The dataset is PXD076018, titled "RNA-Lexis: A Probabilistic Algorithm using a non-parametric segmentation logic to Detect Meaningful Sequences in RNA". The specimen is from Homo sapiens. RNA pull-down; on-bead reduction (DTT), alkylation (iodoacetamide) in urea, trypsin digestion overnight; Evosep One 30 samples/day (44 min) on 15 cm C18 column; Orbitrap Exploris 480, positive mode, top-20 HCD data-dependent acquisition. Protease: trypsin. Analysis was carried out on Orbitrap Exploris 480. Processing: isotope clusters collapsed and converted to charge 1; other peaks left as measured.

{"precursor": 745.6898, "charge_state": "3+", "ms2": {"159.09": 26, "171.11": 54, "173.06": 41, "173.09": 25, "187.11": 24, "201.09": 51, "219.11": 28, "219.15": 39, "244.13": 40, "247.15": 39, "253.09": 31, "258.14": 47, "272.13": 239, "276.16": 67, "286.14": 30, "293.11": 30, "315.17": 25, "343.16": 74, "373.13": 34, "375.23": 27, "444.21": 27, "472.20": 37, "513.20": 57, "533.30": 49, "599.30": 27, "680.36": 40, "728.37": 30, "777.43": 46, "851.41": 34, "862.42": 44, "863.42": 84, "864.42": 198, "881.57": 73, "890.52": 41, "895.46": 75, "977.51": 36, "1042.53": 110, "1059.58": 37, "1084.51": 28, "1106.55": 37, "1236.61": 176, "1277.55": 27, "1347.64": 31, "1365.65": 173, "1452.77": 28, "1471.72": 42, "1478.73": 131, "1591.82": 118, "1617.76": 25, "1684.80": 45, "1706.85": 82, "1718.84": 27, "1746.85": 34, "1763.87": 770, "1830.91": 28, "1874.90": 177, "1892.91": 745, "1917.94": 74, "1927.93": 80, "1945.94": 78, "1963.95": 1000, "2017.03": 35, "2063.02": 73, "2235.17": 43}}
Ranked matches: {"GDVAEGDLIEH(cam)FSQFGTVEK": 0.90}
Modifications: carbamidomethylation on H11
Elemental formula: C98H147N25O35
Calculated monoisotopic mass: 2234.0491 Da
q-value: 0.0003
Protein match: Heterogeneous nuclear ribonucleoprotein A0 (HNRNPA0, Q13151)
Neutral mass: 2234.048 Da
Residues whose order the peaks leave open: G1-D2, S13-Q14, G16-T17, E19-K20
Peak annotations: 276.16 = y2 | 375.23 = y3 | 533.30 = y5 | 680.36 = y6 | 895.46 = y8 | 1042.53 = y9 | 1236.61 = y10 | 1365.65 = y11 | 1478.73 = y12 | 1591.82 = y13 | 1706.85 = y14 | 1763.87 = y15 | 1892.91 = y16 | 1963.95 = y17 | 2063.02 = y18 | 173.06 = b2 | 272.13 = b3 | 343.16 = b4 | 472.20 = b5 | 258.14 = y2-H2O | 1347.64 = y11-H2O | 1746.85 = y15-NH3 | 1874.90 = y16-H2O | 1945.94 = y17-H2O | 244.13 = a3 | 315.17 = a4 | 444.21 = a5 | 171.11 = internal VA | 173.09 = internal AE-CO | 201.09 = internal AE | 286.14 = internal DVA | 373.13 = internal AEGD